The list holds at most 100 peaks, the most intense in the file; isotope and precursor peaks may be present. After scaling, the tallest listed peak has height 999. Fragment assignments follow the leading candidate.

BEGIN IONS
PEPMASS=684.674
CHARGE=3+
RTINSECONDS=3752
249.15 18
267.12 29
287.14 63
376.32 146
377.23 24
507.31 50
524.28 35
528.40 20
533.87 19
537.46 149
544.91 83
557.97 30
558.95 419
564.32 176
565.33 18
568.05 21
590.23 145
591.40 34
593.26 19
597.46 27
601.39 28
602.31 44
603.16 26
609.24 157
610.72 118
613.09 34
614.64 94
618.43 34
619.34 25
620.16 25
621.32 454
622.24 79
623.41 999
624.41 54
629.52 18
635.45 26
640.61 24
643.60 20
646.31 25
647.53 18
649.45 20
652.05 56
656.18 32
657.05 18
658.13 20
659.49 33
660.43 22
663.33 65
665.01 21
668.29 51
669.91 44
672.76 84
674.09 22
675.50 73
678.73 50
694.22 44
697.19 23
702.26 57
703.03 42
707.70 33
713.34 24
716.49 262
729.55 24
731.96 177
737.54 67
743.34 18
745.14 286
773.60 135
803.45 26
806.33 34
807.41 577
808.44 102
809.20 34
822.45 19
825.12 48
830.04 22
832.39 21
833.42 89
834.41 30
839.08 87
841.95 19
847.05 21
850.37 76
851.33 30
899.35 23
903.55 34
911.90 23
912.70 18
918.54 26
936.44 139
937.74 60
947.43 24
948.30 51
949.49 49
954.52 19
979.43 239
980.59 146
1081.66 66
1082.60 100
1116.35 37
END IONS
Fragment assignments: 376.32 -> y1, 377.23 -> y1 isotope, 507.31 -> y2, 537.46 -> y7(2+), 558.95 -> b7(2+), 564.32 -> y3, 565.33 -> y3 isotope, 590.23 -> b3, 591.40 -> b3 isotope, 621.32 -> y4, 622.24 -> y4 isotope, 623.41 -> b8(2+), 716.49 -> b9(2+), 731.96 -> y10(2+), 745.14 -> b10(2+), 773.60 -> b11(2+), 807.41 -> y5, 808.44 -> y5 isotope, 832.39 -> b5-H2O, 833.42 -> b5-NH3, 834.41 -> b5-NH3 isotope, 839.08 -> b12(2+), 850.37 -> b5, 851.33 -> b5 isotope, 936.44 -> y6, 979.43 -> b6, 980.59 -> b6 isotope
Proposed peptide: (tmt)-MNDFLEHEWGGMK(tmt), probability 0.99
Monoisotopic mass: 2051.0010 Da
Explained intensity: 64%
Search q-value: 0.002
Source protein: Ras GTPase-activating protein nGAP (RASAL2, Q9UJF2)
Protein's organism: Homo sapiens

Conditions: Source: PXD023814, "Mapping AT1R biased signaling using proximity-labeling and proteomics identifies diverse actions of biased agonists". Taxon: Homo sapiens. Digestion: trypsin. Ions fragmented via CID. Fragment tolerance: 0.5 m/z.